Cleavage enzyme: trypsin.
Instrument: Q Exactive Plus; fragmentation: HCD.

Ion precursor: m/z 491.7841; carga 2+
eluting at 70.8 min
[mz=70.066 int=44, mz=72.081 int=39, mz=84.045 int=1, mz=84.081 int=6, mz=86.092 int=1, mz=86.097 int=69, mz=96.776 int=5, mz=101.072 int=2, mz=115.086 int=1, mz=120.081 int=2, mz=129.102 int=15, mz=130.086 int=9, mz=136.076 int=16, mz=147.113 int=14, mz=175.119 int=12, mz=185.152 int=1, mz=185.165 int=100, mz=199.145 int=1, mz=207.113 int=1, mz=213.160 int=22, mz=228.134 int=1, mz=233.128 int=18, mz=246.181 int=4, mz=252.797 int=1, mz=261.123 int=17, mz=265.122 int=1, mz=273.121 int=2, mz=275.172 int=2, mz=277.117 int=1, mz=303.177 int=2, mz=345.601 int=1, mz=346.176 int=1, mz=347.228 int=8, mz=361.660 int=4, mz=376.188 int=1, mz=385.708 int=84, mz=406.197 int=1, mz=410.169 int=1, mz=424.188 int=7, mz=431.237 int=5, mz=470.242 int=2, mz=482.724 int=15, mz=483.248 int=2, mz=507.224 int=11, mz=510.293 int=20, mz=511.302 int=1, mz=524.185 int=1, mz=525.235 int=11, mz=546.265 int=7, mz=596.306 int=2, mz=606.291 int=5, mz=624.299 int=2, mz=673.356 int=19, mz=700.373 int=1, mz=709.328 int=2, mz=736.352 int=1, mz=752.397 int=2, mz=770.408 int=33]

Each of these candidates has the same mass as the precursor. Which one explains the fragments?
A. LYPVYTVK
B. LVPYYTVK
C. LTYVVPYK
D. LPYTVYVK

Option B.

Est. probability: 0.99
Matched peaks: 147.113 y1+, 246.181 y2+, 347.228 y3+, 510.293 y4+, 673.356 y5+, 770.408 y6+, 385.708 y6++, 213.160 b2+, 129.102 y1-H2O+, 130.086 y1-NH3+, 752.397 y6-H2O+, 185.165 a2+, 233.128 PY-CO internal, 261.123 PY internal, 424.188 PYY internal, 525.235 PYYT internal, 624.299 PYYTV internal, 70.066 immonium P, 72.081 immonium V, 84.081 immonium K-NH3, 86.097 immonium L/I, 136.076 immonium Y